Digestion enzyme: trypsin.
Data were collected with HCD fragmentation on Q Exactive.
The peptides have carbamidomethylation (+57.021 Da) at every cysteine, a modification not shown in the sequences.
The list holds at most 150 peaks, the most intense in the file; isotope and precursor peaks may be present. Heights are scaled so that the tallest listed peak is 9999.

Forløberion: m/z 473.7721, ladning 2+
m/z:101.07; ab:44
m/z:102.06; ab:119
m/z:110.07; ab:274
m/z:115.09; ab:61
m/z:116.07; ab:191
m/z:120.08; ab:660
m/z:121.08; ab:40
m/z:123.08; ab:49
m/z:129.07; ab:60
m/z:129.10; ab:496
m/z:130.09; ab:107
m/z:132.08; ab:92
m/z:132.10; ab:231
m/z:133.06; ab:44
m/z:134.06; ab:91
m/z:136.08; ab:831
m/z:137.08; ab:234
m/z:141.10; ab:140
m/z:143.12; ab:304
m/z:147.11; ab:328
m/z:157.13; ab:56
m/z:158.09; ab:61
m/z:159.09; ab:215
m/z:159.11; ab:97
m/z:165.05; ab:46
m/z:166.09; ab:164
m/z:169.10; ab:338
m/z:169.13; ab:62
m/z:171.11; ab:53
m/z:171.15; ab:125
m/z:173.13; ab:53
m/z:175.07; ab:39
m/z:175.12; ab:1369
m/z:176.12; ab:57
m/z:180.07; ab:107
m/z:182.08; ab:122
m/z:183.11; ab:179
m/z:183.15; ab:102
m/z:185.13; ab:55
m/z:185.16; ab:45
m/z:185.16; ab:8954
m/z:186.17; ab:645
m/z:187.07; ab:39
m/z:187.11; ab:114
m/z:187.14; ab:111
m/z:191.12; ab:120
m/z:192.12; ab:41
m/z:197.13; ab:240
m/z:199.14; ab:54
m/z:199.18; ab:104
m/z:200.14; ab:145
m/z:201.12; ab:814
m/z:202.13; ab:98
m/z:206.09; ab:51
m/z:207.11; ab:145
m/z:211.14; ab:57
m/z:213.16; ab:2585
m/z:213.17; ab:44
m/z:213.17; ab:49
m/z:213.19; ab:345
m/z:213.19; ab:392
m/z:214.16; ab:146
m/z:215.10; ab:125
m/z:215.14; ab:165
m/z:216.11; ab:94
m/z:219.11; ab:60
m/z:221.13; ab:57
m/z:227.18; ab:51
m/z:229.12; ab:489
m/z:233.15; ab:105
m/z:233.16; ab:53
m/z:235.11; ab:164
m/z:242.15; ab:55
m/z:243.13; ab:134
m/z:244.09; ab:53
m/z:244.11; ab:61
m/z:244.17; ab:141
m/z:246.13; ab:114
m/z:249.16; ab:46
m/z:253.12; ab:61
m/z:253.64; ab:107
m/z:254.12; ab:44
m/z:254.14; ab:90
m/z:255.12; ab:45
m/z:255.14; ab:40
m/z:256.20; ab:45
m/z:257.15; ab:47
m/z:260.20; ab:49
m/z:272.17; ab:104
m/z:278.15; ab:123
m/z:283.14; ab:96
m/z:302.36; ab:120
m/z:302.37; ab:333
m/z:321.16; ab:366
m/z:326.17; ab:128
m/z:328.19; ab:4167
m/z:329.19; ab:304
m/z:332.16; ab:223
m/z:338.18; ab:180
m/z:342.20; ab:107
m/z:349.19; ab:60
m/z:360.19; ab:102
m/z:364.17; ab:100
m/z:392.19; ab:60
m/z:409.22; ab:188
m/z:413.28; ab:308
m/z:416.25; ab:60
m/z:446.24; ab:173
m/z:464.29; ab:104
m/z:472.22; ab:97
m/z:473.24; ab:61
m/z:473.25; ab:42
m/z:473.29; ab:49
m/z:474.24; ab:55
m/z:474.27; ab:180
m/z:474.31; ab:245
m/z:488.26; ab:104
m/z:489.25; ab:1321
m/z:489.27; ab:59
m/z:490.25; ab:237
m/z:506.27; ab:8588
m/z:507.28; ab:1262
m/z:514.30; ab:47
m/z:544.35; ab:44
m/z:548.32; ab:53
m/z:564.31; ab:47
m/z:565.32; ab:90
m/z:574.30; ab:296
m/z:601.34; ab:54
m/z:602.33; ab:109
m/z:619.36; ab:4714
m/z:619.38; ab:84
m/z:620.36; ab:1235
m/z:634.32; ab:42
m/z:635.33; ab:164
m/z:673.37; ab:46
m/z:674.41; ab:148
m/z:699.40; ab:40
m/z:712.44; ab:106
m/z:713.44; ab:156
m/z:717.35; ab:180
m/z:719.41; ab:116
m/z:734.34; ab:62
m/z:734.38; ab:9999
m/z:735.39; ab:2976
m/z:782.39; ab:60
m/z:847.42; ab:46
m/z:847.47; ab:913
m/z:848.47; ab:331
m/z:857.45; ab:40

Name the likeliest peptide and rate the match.
VIDIPAYR
Conf.: 99%
Lower-ranked matches: none

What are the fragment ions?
[(175.12, "y1"), (338.18, "y2"), (409.22, "y3"), (506.27, "y4"), (253.64, "y4^2+"), (619.36, "y5"), (734.38, "y6"), (847.47, "y7"), (213.16, "b2"), (328.19, "b3"), (158.09, "y1-NH3"), (321.16, "y2-NH3"), (392.19, "y3-NH3"), (488.26, "y4-H2O"), (489.25, "y4-NH3"), (602.33, "y5-NH3"), (717.35, "y6-NH3"), (185.16, "a2"), (141.10, "int(PA-CO)"), (169.10, "int(PA)"), (183.15, "int(IP-CO)"), (201.12, "int(ID-CO)"), (207.11, "int(AY-CO)"), (211.14, "int(IP)"), (229.12, "int(ID)"), (235.11, "int(AY)"), (326.17, "int(DIP)"), (332.16, "int(PAY)"), (342.20, "int(IDI)"), (136.08, "immonium Y"), (137.08, "immonium Y iso1"), (176.12, "y1 iso1"), (186.17, "a2 iso1"), (202.13, "int(ID-CO) iso1"), (329.19, "b3 iso1"), (489.27, "y4-H2O iso1"), (490.25, "y4-NH3 iso1"), (507.28, "y4 iso1"), (620.36, "y5 iso1"), (735.39, "y6 iso1"), (848.47, "y7 iso1")]

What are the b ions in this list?
b2 and b3.

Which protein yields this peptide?
Peptidoglycan D,D-transpeptidase FtsI (ftsI_1, A0A129GGN6), residues 50 to 57; the same sequence is also encoded elsewhere (other genes: 1).